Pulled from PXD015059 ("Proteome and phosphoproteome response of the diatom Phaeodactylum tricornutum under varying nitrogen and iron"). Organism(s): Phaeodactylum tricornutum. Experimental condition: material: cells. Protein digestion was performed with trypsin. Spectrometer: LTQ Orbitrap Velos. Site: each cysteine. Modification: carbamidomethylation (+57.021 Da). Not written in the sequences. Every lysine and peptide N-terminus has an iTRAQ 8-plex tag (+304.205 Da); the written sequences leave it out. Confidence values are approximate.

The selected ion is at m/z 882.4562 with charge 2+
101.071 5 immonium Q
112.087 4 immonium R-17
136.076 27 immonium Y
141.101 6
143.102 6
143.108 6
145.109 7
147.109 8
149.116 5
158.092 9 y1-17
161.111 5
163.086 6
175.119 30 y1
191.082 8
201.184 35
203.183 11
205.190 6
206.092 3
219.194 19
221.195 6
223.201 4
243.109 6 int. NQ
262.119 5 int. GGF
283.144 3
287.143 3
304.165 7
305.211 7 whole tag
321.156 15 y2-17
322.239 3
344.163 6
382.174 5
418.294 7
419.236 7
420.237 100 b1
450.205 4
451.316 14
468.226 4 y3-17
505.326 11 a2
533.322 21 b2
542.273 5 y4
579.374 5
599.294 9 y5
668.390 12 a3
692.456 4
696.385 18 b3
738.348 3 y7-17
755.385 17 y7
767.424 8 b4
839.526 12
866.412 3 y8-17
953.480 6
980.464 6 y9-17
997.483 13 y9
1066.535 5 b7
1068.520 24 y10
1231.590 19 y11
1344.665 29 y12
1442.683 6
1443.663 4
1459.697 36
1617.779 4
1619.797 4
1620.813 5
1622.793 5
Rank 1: DLYANQGVGGFYR
ID confidence: almost certain
Modifications: only the fixed ones; Elemental formula: C73[13C]7H118N21[15N]O23; Monoisotopic mass: 1762.8945 Da; Error: +1.9 ppm; Explained intensity: 59%; Bonds covered: 9 of 12; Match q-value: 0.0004; Protein: Uncharacterized protein (PTTT1_LOCUS12726, A0A8J9S1X8); Protein positions: 114-126; Taxon: Phaeodactylum tricornutum